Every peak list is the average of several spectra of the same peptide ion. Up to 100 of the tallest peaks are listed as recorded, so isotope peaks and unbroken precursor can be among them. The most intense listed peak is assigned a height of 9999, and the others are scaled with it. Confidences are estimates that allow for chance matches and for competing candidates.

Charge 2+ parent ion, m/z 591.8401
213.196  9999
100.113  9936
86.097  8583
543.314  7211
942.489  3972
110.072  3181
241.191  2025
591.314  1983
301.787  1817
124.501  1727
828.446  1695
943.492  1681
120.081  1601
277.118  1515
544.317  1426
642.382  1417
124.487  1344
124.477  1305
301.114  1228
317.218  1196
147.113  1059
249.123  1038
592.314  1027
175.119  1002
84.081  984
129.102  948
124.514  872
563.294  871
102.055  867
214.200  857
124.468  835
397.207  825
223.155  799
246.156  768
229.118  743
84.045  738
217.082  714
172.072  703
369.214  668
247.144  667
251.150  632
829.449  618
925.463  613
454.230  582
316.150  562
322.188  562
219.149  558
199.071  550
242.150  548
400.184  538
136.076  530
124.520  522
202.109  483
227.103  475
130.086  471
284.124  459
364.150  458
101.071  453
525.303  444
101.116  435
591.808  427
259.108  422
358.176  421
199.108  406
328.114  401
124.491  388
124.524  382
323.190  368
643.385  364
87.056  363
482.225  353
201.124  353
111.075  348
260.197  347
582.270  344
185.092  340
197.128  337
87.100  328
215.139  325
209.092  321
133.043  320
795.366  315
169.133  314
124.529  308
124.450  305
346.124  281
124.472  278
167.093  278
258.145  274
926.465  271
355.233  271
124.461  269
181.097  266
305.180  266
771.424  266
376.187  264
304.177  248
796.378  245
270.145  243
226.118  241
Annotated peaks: imm E-H2O = 84.045; imm K-NH3 = 84.081; imm L/I = 86.097; imm N = 87.056; imm L/I 13C = 87.100; imm E = 102.055; y1-H2O = 129.102; y1-NH3 = 130.086; y1 = 147.113; internal VP-CO = 169.133; internal NG = 172.072; internal VP = 197.128; internal PE-CO = 199.108; internal EV-CO = 201.124; internal PE-H2O = 209.092; a2 = 213.196; a2 13C = 214.200; internal PE = 227.103; internal EV = 229.118; b2 = 241.191; internal I[+14.0157]N = 242.150; y2 = 260.197; internal PEG = 284.124; internal NGE = 301.114; y3 = 317.218; b3 = 355.233; internal PEGL = 397.207; internal NGEV = 400.184; y5-H2O = 525.303; y5 = 543.314; y5 13C = 544.317; y6 = 642.382; y6 13C = 643.385; y7 = 771.424; y8 = 828.446; y8 13C = 829.449; y9-NH3 = 925.463; y9-NH3 13C = 926.465; y9 = 942.489; y9 13C = 943.492
Possible sequences:
  II[+14.0157]NGEVPEGLK 0.99
Modified residues: methylation on I2
Elemental formula: C53H91N13O17
Theoretical neutral mass: 1181.6656 Da
Protein: Chaperone protein ClpB (clpB, P63284)
Residues whose order the peaks leave open: I1-I2, P7-E8

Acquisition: The analysed material came from Escherichia coli. The fragments were produced by HCD.